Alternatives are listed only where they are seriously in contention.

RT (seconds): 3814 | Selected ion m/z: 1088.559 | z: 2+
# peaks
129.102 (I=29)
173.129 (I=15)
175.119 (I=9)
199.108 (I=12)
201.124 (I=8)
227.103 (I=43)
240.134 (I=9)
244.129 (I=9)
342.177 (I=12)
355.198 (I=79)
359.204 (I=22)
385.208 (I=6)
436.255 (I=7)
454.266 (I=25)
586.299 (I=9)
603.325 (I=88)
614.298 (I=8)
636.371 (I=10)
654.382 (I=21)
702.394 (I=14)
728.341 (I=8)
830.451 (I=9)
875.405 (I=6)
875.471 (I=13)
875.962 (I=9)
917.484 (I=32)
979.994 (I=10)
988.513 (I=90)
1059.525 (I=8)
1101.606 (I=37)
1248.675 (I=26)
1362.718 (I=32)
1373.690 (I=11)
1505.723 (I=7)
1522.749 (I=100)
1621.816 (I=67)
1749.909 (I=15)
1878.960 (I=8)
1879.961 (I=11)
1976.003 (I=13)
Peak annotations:
a2: 173.129
y1: 175.119
int(PE-CO): 199.108
b2: 201.124
int(PE): 227.103
y3-NH3: 342.177
int(PEK): 355.198
y3: 359.204
int(PEKV): 454.266
y5-NH3: 586.299
y5: 603.325
int(PEKVC(cam)): 614.298
b6-H2O: 636.371
b6: 654.382
y6: 702.394
int(PEKVC(cam)N): 728.341
y7: 830.451
y8: 917.484
y17-NH3²⁺: 979.994
y9: 988.513
y10: 1101.606
y11: 1248.675
y12: 1362.718
y13-NH3: 1505.723
y13: 1522.749
y14: 1621.816
y15: 1749.909
y16: 1878.960
y16 13C: 1879.961
y17: 1976.003
Possible peptides: {"SLPEKVC(cam)NFLASQVPFPSR": "very likely, 90%"}
PTMs: carbamidomethylation on C7 | Calculated monoisotopic mass: 2175.1147 Da | From protein: 3-hydroxyacyl-CoA dehydrogenase type-2 (HSD17B10, Q99714) | Protein positions: 208-226

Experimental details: The sample was sourced from Homo sapiens. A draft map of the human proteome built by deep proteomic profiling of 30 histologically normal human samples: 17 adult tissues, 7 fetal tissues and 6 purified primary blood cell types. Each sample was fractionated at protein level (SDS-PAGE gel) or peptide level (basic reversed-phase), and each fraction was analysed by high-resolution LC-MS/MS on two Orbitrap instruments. Precursor fragmentation: HCD.